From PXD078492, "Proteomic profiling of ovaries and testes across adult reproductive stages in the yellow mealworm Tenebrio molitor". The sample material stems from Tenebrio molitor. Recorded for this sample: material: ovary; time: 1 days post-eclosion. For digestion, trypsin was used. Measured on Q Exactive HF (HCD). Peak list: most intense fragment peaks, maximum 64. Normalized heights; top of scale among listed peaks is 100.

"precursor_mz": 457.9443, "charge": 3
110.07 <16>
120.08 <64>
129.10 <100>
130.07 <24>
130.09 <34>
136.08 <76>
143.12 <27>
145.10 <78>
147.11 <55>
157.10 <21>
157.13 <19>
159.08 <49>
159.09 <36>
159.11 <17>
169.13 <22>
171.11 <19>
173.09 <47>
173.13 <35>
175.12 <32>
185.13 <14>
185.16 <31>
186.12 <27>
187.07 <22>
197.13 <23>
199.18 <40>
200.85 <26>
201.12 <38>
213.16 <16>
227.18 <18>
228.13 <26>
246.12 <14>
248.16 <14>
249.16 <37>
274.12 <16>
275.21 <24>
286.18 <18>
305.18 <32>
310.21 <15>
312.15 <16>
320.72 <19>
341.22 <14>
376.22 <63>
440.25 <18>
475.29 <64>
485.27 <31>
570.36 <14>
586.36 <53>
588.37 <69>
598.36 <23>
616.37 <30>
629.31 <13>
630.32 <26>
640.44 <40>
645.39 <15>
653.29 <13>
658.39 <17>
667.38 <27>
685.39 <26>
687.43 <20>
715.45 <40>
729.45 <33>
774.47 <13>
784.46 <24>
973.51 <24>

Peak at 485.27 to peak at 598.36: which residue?
Delta = 113.09; match: leucine or isoleucine (L/I) (residue mass 113.08).

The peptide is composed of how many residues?
14 residues in total.

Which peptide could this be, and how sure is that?
KLGGEISVLVAGTK
Reliability: 99%
Runners-up: none in contention

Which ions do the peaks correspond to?
y1-H2O (129.10), y1-NH3 (130.09), y1 (147.11), internal LGG (228.13), y2 (248.16), y6-NH3 2+ (286.18), y3 (305.18), internal LVAG (341.22), y4 (376.22), y5 (475.29), b5 (485.27), y6-H2O (570.36), y6 (588.37), b6 (598.36), b7-H2O (667.38), b7 (685.39), y8 (774.47), b8 (784.46)